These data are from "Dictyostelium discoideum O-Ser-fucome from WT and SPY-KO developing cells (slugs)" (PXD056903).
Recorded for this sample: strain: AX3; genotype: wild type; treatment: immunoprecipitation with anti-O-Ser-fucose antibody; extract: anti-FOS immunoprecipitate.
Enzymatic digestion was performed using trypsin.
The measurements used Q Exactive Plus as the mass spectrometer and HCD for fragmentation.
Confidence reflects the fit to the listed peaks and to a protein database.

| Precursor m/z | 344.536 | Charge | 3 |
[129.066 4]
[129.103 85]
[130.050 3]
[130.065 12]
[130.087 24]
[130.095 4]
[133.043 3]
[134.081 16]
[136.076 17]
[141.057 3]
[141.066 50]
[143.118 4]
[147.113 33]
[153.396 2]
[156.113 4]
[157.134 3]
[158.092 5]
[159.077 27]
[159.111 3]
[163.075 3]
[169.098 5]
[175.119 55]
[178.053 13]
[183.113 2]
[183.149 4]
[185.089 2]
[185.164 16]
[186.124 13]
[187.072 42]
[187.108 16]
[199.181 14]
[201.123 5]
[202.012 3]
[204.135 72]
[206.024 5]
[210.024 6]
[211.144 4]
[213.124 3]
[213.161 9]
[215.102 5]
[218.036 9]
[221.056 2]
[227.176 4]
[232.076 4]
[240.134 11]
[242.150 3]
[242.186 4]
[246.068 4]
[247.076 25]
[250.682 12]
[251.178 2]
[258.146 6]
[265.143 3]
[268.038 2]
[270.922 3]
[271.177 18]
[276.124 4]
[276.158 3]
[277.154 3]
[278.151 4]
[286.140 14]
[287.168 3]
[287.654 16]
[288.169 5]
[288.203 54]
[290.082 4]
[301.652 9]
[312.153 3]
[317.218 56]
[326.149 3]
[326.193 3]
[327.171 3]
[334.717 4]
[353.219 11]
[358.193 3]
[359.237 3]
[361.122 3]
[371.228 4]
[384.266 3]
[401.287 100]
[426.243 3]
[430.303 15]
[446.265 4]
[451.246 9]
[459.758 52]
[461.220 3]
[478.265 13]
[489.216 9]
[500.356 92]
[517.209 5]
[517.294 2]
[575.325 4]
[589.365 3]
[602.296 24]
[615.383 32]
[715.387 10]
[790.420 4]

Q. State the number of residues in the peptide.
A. Peptide length = 9 residues.

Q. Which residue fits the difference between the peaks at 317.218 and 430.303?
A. Measured gap 113.085 versus residue mass 113.084: a match to leucine or isoleucine (L/I).

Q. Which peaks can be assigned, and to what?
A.
147.11 → y1+ +K
204.14 → y2+ +G
317.22 → y3+ +L
159.11 → y3++
430.30 → y4+ +L
251.18 → y5++ +A
790.42 → y7+ +EC[+57.0215]
459.76 → y8++ +K
242.19 → b2+ +IK
371.23 → b3+ +E
602.30 → b5+ +C[+57.0215]A
301.65 → b5++
715.39 → b6+ +L
358.19 → b6++
129.10 → y1-H2O+
130.09 → y1-NH3+
186.12 → y2-H2O+
187.11 → y2-NH3+
451.25 → y8-NH3++
353.22 → b3-H2O+
489.22 → int. KEC[+57.0215]A
133.04 → Imm-C(cam)

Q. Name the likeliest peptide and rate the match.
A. IKEC[+57.0215]ALLGK (99%)

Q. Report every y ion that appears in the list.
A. y1, y2, y3, y4, y5, y7 and y8.

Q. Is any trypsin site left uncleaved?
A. Uncut after K2; total 1.